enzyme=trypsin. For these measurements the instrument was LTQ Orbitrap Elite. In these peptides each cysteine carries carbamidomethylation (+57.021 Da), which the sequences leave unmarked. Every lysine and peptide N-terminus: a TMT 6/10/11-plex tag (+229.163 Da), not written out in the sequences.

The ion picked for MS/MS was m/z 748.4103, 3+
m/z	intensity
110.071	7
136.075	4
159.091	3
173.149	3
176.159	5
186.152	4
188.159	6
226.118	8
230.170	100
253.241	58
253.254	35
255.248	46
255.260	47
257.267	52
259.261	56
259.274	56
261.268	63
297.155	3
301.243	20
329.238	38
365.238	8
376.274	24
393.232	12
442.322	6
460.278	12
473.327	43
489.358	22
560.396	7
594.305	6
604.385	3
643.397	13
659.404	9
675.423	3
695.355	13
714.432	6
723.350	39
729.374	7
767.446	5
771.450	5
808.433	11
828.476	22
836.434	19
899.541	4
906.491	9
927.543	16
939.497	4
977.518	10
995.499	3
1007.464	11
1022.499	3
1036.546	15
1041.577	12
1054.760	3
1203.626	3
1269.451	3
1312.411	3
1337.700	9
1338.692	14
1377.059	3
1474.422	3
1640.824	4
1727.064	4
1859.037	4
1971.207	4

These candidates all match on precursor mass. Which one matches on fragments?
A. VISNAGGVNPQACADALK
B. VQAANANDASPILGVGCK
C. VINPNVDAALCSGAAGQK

Answer: A
Number of matched b and y ions: 14 for A, 2 for B and 3 for C.

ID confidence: 99%
Ion assignments: 230.17 -> cleaved tag, 329.24 -> b1, 376.27 -> y1, 489.36 -> y2, 828.48 -> b7, 301.24 -> a1, 927.54 -> b8, 643.40 -> b4, 1041.58 -> b9, 977.52 -> y7, 906.49 -> y6, 560.40 -> y3, 442.32 -> b2, 714.43 -> b5, 771.45 -> b6, 297.16 -> int. PQA, 675.42 -> y4